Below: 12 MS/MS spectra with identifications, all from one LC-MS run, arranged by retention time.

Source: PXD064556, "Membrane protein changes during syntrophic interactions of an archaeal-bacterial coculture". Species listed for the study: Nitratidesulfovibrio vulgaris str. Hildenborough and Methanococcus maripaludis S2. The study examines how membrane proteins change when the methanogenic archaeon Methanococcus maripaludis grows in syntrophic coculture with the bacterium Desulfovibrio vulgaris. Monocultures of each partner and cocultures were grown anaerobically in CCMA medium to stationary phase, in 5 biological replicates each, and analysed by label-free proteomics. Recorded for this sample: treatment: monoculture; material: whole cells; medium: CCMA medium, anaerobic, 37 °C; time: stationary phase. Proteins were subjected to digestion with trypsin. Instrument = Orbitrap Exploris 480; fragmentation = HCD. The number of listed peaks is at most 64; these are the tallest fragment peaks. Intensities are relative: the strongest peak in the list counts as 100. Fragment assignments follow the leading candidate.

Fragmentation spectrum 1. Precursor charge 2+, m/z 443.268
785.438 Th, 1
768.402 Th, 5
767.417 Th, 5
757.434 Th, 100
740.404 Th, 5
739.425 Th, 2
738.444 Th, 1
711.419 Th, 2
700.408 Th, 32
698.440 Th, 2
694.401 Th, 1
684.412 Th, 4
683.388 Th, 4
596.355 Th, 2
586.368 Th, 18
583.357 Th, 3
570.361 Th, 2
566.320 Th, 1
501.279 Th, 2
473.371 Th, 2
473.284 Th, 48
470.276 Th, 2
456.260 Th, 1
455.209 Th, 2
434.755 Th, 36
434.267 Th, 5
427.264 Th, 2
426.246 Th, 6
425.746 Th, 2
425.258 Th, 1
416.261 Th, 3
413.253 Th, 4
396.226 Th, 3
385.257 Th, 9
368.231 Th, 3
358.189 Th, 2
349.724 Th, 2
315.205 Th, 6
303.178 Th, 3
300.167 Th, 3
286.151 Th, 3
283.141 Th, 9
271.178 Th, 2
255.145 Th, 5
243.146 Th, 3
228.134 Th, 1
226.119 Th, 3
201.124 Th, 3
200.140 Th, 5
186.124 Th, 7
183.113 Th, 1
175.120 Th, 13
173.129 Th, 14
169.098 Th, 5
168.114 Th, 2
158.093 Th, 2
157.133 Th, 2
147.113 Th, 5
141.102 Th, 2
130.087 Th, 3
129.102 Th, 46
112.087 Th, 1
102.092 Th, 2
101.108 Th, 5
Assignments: y1 175.120 | y2 303.178 | y3 416.261 | y4 473.284 | y5 586.368 | y6 700.408 | y7 757.434 | b2 186.124 | b3 300.167 | b4 413.253 | b5 470.276 | b6 583.357 | b7 711.419 | y1-17 158.093 | y2-17 286.151 | y4-17 456.260 | y6-17 683.388 | y7-17 740.404 | b2-18 168.114 | b2-17 169.098 | b3-17 283.141 | b4-17 396.226 | a1 101.108 | a4 385.257 | p-18^2+ 434.267 | p-17^2+ 434.755 | internal-NI-28 200.140 | internal-NI 228.134 | imm R-17 112.087
Hits:
1. KGNIGLQR [almost certain, 99%]
Theoretical neutral mass: 884.5192 Da
Share of listed intensity explained: 69%
Bonds covered: 7 of 7
Measured neutral mass: 884.521 Da
Order taken from the database: none

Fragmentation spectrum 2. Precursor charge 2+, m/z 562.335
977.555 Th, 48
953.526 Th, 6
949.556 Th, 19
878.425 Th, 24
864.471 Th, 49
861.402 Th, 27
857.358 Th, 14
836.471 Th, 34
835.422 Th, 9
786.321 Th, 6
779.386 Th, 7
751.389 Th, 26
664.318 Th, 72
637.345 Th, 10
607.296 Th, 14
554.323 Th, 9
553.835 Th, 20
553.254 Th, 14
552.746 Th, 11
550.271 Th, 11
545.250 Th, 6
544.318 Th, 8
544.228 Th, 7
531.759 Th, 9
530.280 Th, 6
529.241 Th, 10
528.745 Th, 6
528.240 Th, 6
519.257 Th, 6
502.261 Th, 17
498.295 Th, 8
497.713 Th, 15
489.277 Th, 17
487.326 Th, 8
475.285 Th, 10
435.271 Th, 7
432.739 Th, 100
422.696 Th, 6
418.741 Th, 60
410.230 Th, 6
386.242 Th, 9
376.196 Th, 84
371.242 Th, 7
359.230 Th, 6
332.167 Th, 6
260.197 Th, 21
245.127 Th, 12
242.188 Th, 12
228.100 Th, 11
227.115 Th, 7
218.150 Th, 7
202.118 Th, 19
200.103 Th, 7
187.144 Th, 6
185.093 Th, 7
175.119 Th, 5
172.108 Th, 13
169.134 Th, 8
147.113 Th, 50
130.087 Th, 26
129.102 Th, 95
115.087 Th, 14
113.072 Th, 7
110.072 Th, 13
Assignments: y1 147.113 | y2 260.197 | y4 487.326 | b3 371.242 | b5 637.345 | b6 751.389 | b6^2+ 376.196 | b7 864.471 | b7^2+ 432.739 | b8 977.555 | b8^2+ 489.277 | y1-18 129.102 | y1-17 130.087 | y2-18 242.188 | a2 187.144 | a7 836.471 | a8 949.556 | imm H 110.072
Hits:
1. ITRHENLLK [almost certain, 98%]
Theoretical neutral mass: 1122.6509 Da
Share of listed intensity explained: 52%
Bonds covered: 5 of 8
Measured neutral mass: 1122.655 Da
Order taken from the database: I1-R3, H4-E5

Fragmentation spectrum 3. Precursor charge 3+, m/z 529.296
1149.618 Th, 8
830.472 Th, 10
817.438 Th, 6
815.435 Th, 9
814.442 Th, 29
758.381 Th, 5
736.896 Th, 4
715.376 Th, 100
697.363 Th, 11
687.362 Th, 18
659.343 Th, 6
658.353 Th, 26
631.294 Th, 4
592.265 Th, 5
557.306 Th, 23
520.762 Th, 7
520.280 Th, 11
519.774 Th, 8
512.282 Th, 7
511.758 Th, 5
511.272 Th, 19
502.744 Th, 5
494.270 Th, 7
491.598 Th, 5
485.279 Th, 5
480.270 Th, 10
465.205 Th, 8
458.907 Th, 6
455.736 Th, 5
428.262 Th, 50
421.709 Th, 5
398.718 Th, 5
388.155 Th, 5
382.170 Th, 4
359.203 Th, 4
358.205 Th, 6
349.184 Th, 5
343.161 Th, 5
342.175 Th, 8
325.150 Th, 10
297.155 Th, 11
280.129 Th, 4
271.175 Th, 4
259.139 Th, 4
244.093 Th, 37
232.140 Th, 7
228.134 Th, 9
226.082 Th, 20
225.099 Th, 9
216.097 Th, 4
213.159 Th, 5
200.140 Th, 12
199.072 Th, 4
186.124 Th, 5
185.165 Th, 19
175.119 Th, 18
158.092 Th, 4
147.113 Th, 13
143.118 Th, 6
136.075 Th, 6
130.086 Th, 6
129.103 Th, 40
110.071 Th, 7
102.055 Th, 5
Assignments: y1 147.113 | y3 358.205 | y10 1149.618 | y12^2+ 687.362 | y13^2+ 736.896 | y13^3+ 491.598 | b2 213.159 | b7 758.381 | y1-18 129.103 | y1-17 130.086 | b6-18^2+ 342.175 | a2 185.165 | imm H 110.071 | imm Y 136.075
Hits:
1. LVSHYTGIKTQPNK [highly likely, 90%]
Theoretical neutral mass: 1584.8624 Da
Share of listed intensity explained: 20%
Bonds covered: 6 of 13
Measured neutral mass: 1584.866 Da
Order taken from the database: S3-H4, Y5-G7, I8-Q11, P12-N13

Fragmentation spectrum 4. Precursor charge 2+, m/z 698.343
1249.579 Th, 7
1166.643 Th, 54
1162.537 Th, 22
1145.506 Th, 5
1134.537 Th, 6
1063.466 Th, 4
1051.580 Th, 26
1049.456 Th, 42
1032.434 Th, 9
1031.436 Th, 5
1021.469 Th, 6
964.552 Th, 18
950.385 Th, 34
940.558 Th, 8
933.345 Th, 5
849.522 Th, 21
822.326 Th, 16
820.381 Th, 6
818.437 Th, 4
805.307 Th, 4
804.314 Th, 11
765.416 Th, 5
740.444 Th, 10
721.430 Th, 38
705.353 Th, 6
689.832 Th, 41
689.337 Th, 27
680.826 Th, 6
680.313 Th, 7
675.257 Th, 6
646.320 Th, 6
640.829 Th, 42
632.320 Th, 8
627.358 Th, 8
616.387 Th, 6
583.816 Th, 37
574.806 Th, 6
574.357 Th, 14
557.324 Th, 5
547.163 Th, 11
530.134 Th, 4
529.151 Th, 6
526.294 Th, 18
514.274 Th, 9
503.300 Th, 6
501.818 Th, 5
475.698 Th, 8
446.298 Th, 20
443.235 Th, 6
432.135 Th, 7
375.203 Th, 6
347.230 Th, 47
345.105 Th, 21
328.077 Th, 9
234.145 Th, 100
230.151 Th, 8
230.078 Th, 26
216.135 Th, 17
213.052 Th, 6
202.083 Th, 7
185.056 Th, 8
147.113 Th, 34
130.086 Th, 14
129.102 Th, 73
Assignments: y1 147.113 | y2 234.145 | y3 347.230 | y4 446.298 | y5 574.357 | y6 721.430 | y7 849.522 | y8 964.552 | y9 1051.580 | y9^2+ 526.294 | y11^2+ 640.829 | b2 230.078 | b3 345.105 | b4 432.135 | b5 547.163 | b6 675.257 | b7 822.326 | b8 950.385 | b8^2+ 475.698 | b9 1049.456 | b10 1162.537 | b11 1249.579 | y1-18 129.102 | y1-17 130.086 | y2-18 216.135 | y10-18^2+ 574.806 | y11-17^2+ 632.320 | b2-17 213.052 | b3-17 328.077 | b5-18 529.151 | b5-17 530.134 | b7-18 804.314 | b7-17 805.307 | b9-18 1031.436 | b9-17 1032.434 | b10-17 1145.506 | a2 202.083 | p-18^2+ 689.337 | p-17^2+ 689.832 | internal-FQV 375.203 | internal-KFQV 503.300
Hits:
1. DNDSDKFQVLSK [almost certain, 99%]
Theoretical neutral mass: 1394.6678 Da
Share of listed intensity explained: 79%
Bonds covered: 11 of 11
Measured neutral mass: 1394.671 Da
Order taken from the database: none
Likely interfering peptide: TKPESILIAGPNR/2 at m/z 698.40, with b2 230.151 | y4 443.235 | y5 514.274 | y6 627.358 | y7 740.444 | y9 940.558

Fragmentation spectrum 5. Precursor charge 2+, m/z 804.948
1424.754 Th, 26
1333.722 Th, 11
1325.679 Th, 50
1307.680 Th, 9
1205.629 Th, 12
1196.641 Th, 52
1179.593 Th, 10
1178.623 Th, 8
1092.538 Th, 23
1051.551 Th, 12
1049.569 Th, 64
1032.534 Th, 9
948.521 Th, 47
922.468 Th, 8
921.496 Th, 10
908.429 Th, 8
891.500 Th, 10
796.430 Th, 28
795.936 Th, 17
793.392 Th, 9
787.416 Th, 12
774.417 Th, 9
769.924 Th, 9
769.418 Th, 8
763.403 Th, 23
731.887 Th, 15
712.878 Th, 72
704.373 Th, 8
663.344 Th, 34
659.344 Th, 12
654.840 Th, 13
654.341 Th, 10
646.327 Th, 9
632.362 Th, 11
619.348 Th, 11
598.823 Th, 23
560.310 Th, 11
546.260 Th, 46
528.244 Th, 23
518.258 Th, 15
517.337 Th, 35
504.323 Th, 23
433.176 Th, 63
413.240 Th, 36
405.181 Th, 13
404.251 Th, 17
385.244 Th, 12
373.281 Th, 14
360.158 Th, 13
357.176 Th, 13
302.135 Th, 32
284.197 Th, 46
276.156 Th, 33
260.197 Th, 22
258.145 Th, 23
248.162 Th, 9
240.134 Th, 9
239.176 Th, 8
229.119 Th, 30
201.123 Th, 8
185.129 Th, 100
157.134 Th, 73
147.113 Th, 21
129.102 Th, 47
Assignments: y1 147.113 | y2 276.156 | y3 404.251 | y4 517.337 | y5 632.362 | y6 763.403 | y7 891.500 | y8 948.521 | y9 1049.569 | y10 1196.641 | y10^2+ 598.823 | y11 1325.679 | y11^2+ 663.344 | y12 1424.754 | y12^2+ 712.878 | y13^2+ 769.418 | b2 185.129 | b3 284.197 | b4 413.240 | b5 560.310 | b10 1092.538 | b11 1205.629 | b12 1333.722 | b13^2+ 731.887 | y1-18 129.102 | y2-18 258.145 | y9-17 1032.534 | y10-18 1178.623 | y11-18 1307.680 | y11-18^2+ 654.341 | a2 157.134 | a4 385.244 | p-18^2+ 795.936 | p-17^2+ 796.430 | internal-VE-28 201.123 | internal-VE 229.119 | internal-MDL 360.158 | y11-18^2+ M+1 654.840 | y13^2+ M+1 769.924
Hits:
1. AIVEFTGKMDLKEK [highly likely, 90%]
Theoretical neutral mass: 1607.8593 Da
Share of listed intensity explained: 73%
Bonds covered: 13 of 13
Measured neutral mass: 1607.881 Da
Order taken from the database: none

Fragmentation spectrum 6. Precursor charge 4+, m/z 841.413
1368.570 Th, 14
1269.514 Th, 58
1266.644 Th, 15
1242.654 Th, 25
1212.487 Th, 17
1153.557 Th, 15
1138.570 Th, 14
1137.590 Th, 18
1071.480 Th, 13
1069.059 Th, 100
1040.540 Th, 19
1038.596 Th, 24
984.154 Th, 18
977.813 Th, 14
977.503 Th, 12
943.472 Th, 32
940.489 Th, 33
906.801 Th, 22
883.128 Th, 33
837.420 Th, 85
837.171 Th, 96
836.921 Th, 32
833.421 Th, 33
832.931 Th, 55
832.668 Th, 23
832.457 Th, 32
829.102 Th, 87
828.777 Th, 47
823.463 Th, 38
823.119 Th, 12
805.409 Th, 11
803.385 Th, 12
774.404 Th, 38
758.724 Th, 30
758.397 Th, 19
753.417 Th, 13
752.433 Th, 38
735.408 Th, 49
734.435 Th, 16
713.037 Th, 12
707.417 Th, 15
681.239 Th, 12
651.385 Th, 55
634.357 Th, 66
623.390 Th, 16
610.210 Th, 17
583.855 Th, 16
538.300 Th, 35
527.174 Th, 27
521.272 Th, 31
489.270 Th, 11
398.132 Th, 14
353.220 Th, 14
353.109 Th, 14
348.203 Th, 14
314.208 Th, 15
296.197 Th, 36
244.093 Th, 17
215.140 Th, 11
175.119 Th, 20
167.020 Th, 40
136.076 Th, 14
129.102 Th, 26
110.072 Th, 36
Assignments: y5 707.417 | y9 1153.557 | y10 1266.644 | y18^2+ 1069.059 | y18^3+ 713.037 | y19^2+ 1137.590 | y19^3+ 758.724 | y21^2+ 1242.654 | y21^3+ 828.777 | y22^3+ 883.128 | y23^3+ 906.801 | y24^3+ 940.489 | y27^3+ 1040.540 | b2 244.093 | y1-18 129.102 | y6-17 805.409 | b4-17 398.132 | b5-17 527.174 | b10-18 1071.480 | p-18^4+ 836.921 | p-17^4+ 837.171 | internal-PIH 348.203 | imm H 110.072 | imm Y 136.076 | p-17^4+ M+1 837.420
Hits:
1. QDGNETAYPIHPSNVMITKLDESDEKRFK [highly likely, 90%]
Theoretical neutral mass: 3361.6249 Da
Share of listed intensity explained: 42%
Bonds covered: 10 of 28
Measured neutral mass: 3361.623 Da
Order taken from the database: Q1-D2, G3-E5, P9-I10, P12-K19, D21-D24, E25-K29

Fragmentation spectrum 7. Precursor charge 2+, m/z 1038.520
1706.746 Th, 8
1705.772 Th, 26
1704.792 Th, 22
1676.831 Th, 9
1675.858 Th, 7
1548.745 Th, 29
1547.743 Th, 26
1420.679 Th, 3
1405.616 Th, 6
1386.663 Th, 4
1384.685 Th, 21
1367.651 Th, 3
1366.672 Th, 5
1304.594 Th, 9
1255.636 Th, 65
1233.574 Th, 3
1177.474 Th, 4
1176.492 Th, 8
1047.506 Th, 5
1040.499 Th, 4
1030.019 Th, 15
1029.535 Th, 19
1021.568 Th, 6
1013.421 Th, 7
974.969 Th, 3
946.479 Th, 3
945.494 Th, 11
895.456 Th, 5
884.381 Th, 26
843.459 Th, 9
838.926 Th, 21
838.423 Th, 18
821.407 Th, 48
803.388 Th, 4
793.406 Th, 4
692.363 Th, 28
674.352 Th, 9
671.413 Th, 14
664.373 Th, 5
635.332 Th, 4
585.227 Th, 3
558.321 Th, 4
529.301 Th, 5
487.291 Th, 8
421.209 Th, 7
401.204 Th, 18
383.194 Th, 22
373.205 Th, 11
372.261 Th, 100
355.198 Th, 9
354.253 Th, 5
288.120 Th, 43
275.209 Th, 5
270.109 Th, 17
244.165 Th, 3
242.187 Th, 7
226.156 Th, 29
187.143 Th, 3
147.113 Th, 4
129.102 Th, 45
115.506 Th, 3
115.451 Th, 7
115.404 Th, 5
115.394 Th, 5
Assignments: y1 147.113 | y2 275.209 | y3 372.261 | y4 487.291 | y5 558.321 | y6 671.413 | y8 843.459 | y9 1029.535 | y11 1255.636 | y12 1384.685 | y13 1547.743 | y14^2+ 838.423 | y16^2+ 945.494 | b3 288.120 | b4 401.204 | b5 529.301 | b6 692.363 | b7 821.407 | b9 1047.506 | b10 1233.574 | b12 1405.616 | b15 1704.792 | y1-18 129.102 | y3-18 354.253 | y12-18 1366.672 | y12-17 1367.651 | b3-18 270.109 | b4-18 383.194 | b6-18 674.352 | b7-18 803.388 | a6 664.373 | a7 793.406 | p-17^2+ 1030.019 | internal-PK 226.156 | internal-IK 242.187 | internal-KYE 421.209 | y14^2+ M+1 838.926 | y13 M+1 1548.745
Hits:
1. ADTIKYEPEWGDLADPKK [almost certain, 99%]
Theoretical neutral mass: 2075.0211 Da
Share of listed intensity explained: 79%
Bonds covered: 14 of 17
Measured neutral mass: 2075.025 Da
Order taken from the database: A1-D2, P8-E9, G11-D12

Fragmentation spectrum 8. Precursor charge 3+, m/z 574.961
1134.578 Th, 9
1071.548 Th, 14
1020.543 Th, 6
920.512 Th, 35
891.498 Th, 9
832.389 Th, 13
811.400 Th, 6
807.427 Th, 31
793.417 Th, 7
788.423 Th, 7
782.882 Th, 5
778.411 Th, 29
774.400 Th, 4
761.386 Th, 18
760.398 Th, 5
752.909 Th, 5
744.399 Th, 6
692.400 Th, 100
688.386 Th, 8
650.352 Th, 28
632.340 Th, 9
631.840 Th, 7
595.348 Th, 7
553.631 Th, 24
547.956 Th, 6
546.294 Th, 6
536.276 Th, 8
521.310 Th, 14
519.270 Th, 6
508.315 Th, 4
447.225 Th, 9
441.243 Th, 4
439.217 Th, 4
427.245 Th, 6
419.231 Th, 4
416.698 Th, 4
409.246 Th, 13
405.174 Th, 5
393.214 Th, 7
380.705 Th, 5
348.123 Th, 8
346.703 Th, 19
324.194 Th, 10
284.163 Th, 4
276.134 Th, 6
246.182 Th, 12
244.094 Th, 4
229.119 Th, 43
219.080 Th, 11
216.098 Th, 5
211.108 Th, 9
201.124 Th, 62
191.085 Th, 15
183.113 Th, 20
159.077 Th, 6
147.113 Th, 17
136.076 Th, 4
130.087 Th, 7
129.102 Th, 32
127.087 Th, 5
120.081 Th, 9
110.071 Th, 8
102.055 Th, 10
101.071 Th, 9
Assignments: y1 147.113 | y2 246.182 | y4 521.310 | y5 650.352 | y6 778.411 | y7 891.498 | y8 1020.543 | y9 1134.578 | y10^2+ 631.840 | y11^2+ 688.386 | y12^2+ 752.909 | y13^2+ 788.423 | b2 219.080 | b3 348.123 | b7 832.389 | b7^2+ 416.698 | y1-18 129.102 | y1-17 130.087 | y5-18 632.340 | y6-18 760.398 | y6-17 761.386 | y6-18^2+ 380.705 | y12-17^2+ 744.399 | a2 191.085 | p-64^3+ 553.631 | imm Q 101.071 | imm E 102.055 | imm F 120.081
Hits:
1. M[+15.9949]AELKNELQEFQVK [highly likely, 90%]
Theoretical neutral mass: 1721.8658 Da
Share of listed intensity explained: 40%
Bonds covered: 12 of 13
Measured neutral mass: 1721.861 Da
Order taken from the database: F11-Q12

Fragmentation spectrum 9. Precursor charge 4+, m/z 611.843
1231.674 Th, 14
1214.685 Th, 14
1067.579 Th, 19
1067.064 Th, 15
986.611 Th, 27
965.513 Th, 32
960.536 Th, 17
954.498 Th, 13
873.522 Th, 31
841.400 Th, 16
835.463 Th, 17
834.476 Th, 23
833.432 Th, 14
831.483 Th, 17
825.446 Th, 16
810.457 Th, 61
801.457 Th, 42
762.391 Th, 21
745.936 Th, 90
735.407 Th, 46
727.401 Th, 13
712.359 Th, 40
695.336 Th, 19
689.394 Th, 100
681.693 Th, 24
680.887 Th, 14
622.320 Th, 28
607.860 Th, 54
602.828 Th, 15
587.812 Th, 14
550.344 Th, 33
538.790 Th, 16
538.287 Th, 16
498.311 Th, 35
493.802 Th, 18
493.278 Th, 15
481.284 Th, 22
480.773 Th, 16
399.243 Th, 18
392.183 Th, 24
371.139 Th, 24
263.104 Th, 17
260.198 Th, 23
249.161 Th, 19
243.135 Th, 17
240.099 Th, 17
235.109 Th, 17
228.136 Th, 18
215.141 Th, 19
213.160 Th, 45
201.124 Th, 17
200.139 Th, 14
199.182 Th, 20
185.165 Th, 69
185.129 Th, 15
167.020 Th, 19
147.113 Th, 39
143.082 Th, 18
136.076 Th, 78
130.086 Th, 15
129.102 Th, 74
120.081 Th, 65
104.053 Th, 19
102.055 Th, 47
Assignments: y1 147.113 | y2 260.198 | y7 873.522 | y8 986.611 | y8^2+ 493.802 | y9^2+ 550.344 | y10^2+ 607.860 | y11^2+ 689.394 | y12^2+ 745.936 | y13^2+ 810.457 | y18^2+ 1067.064 | b2 213.160 | b7 712.359 | b8 825.446 | b9 954.498 | b10 1067.579 | y1-18 129.102 | y1-17 130.086 | y11-17^2+ 680.887 | y13-18^2+ 801.457 | b7-17 695.336 | a2 185.165 | internal-NL-28 200.139 | internal-LE-28 215.141 | internal-NL 228.136 | internal-LE 243.135 | internal-LYD 392.183 | imm E 102.055 | imm Y 136.076
Hits:
1. IVVNGDNLELYDILNNKKEIK [almost certain, 99%]
Theoretical neutral mass: 2443.3322 Da
Share of listed intensity explained: 59%
Bonds covered: 12 of 20
Measured neutral mass: 2443.343 Da
Order taken from the database: I1-V2, N4-N7, N15-E19

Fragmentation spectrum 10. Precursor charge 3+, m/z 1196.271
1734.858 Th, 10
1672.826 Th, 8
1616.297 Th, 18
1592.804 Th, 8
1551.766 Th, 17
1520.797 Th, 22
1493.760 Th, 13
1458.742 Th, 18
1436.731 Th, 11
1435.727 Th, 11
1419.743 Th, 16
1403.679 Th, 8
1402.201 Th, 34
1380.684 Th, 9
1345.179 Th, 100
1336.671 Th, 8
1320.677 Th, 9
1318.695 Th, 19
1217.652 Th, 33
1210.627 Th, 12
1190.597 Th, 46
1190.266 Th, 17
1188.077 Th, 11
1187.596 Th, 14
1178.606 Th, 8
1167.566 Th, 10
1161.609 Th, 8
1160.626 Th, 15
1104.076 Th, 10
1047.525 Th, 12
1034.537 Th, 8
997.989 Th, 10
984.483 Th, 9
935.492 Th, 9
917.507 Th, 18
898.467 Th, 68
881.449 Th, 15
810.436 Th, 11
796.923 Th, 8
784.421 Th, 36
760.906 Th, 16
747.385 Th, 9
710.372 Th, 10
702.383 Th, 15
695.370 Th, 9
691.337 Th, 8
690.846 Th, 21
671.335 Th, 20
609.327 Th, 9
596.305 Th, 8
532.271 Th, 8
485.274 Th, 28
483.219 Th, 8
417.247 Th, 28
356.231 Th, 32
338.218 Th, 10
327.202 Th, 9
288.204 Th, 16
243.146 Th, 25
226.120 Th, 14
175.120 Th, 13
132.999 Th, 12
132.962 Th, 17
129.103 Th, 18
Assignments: y1 175.120 | y2 288.204 | y3 417.247 | y4 532.271 | y6 702.383 | y8 917.507 | y11 1160.626 | y12 1217.652 | y12^2+ 609.327 | y13 1318.695 | y14 1419.743 | y14^2+ 710.372 | y15 1520.797 | y15^2+ 760.906 | y16^2+ 810.436 | y17 1734.858 | y19^2+ 997.989 | y20^2+ 1047.525 | y21^2+ 1104.076 | y23^2+ 1210.627 | y26^2+ 1345.179 | y27^2+ 1402.201 | y28^2+ 1458.742 | y30^2+ 1551.766 | y31^2+ 1616.297 | y32^2+ 1672.826 | b2 243.146 | b3 356.231 | b4 485.274 | b6 671.335 | b7 784.421 | b8 898.467 | b11 1167.566 | b13 1380.684 | b13^2+ 690.846 | b14 1493.760 | b14^2+ 747.385 | b15 1592.804 | b15^2+ 796.923 | b18^2+ 984.483 | y26-17^2+ 1336.671 | b2-17 226.120 | b3-18 338.218 | b8-17 881.449 | b10-18 1034.537 | p-18^3+ 1190.266 | p-17^3+ 1190.597 | internal-NVI 327.202 | internal-PGDNV 483.219 | internal-PGDNVI 596.305
Hits:
1. NKIEGELNPGDNVIVMEDVTTTGGSVSKAVDEIR [almost certain, 99%]
Theoretical neutral mass: 3585.7832 Da
Share of listed intensity explained: 86%
Bonds covered: 23 of 33
Measured neutral mass: 3585.791 Da
Order taken from the database: N1-K2, G5-E6, P9-D11, N12-V13, M16-E17, G24-V26, S27-K28, A29-V30

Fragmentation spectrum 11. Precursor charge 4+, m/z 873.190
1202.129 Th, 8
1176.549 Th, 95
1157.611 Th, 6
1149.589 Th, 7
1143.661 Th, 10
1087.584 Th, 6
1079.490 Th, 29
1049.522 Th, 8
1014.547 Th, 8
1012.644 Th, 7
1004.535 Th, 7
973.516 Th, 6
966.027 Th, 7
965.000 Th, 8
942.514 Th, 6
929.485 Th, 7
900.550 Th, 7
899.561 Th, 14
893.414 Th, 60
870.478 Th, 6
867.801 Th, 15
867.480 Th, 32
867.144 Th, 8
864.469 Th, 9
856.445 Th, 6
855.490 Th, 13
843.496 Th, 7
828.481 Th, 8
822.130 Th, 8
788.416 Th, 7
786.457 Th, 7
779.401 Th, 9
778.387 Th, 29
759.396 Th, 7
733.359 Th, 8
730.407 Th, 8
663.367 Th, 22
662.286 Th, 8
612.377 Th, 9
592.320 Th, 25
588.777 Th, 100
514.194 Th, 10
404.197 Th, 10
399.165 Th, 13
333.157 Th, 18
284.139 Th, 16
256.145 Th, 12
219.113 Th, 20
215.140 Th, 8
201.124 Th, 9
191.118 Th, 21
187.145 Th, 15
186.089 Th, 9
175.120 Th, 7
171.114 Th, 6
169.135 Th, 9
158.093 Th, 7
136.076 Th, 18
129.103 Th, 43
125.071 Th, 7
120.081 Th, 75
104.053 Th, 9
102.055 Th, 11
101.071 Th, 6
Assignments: y1 175.120 | y5 592.320 | y6 663.367 | y7 778.387 | y8 893.414 | y9 1079.490 | y10 1176.549 | y10^2+ 588.777 | b2 219.113 | b3 333.157 | b4 404.197 | b6 662.286 | b20^2+ 1157.611 | y1-17 158.093 | y17-18^2+ 965.000 | a2 191.118 | internal-AN 186.089 | internal-IS 201.124 | internal-PW-28 256.145 | internal-PW 284.139 | internal-PWD 399.165 | internal-PWDD 514.194 | imm Q 101.071 | imm E 102.055 | imm M 104.053 | imm F 120.081
Hits:
1. FANAEEFSQFMIKEKLISTVPWDDAGNFVR [highly likely, 90%]
Theoretical neutral mass: 3488.7075 Da
Share of listed intensity explained: 62%
Bonds covered: 11 of 29
Measured neutral mass: 3488.731 Da
Order taken from the database: F1-A2, F7-V20, G26-V29

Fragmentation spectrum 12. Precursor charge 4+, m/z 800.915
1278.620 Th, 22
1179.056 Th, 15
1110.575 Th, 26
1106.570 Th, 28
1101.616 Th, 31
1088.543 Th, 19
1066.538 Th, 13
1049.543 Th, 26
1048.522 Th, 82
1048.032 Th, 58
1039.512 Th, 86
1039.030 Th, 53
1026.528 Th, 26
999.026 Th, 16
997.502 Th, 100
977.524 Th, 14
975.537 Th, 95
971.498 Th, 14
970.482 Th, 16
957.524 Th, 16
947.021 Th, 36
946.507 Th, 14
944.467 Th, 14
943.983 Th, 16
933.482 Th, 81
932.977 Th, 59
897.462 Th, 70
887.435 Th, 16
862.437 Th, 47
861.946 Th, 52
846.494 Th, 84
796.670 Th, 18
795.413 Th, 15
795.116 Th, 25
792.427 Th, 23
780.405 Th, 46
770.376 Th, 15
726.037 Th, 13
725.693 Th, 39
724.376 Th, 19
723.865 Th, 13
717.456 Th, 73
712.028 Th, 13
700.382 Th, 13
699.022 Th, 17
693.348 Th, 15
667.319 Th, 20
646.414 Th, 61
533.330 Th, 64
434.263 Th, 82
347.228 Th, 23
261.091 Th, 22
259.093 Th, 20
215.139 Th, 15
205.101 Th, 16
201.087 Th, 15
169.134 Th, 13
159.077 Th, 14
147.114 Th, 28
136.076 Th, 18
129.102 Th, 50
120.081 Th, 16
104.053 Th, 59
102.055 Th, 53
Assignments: y1 147.114 | y3 347.228 | y4 434.263 | y5 533.330 | y6 646.414 | y7 717.456 | y8 846.494 | y9 975.537 | y10 1106.570 | y19^3+ 712.028 | y24^3+ 862.437 | b2 159.077 | b10 970.482 | b13^2+ 667.319 | b14^2+ 723.865 | b15^2+ 780.405 | b16^2+ 861.946 | b17^2+ 897.462 | b18^2+ 932.977 | b19^2+ 997.502 | b20^2+ 1048.032 | b20^3+ 699.022 | y1-18 129.102 | y9-18 957.524 | b11-18 1049.543 | b20-18^2+ 1039.030 | b20-17^2+ 1039.512 | internal-AE 201.087 | internal-EE 259.093 | internal-ME 261.091 | imm E 102.055 | imm M 104.053 | imm Y 136.076 | b18^2+ M+1 933.482
Hits:
1. TGETVKGEPAPEHLLYAAETMEEALVSTVK [highly likely, 90%]
Theoretical neutral mass: 3199.5959 Da
Share of listed intensity explained: 71%
Bonds covered: 20 of 29
Measured neutral mass: 3199.631 Da
Order taken from the database: T1-G2, E3-K6, G7-A10, E12-H13, T28-V29